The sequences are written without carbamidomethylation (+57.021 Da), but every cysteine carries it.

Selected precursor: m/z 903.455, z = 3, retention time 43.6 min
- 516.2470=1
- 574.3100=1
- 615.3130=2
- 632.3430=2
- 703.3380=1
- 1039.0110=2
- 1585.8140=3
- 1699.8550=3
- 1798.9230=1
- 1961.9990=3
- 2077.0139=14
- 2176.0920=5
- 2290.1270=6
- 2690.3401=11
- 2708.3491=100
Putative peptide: LGTFNVDYVNPLNDKTTLEAGAEAR, very likely, 90%
Mods: none
Monoisotopic mass: 2707.3453 Da
Bond coverage: 8 of 24
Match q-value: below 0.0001
From protein: Outer membrane receptor for ferrienterochelin and colicins (SAMN05444388_103236, A0A1M5KW87)
Protein positions: 418-442
Taxon: Flavobacterium johnsoniae
Observed mass: 2707.343 Da
Order not fixed by the main ion series: L1-F4, P11-L18, E19-R25
Annotated peaks:
- 516.2470=1 [b5-NH3]
- 574.3100=1 [?]
- 615.3130=2 [b6-NH3]
- 632.3430=2 [b6]
- 703.3380=1 [y7]
- 1039.0110=2 [y19^2+]
- 1585.8140=3 [y15]
- 1699.8550=3 [y16]
- 1798.9230=1 [y17]
- 1961.9990=3 [y18]
- 2077.0139=14 [y19]
- 2176.0920=5 [y20]
- 2290.1270=6 [y21]
- 2690.3401=11 [?]
- 2708.3491=100 [precursor]

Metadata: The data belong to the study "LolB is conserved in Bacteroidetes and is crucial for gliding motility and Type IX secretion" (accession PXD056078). The sample analysed here came from Flavobacterium johnsoniae. The digest was prepared with trypsin. Instrument of acquisition: timsTOF Pro.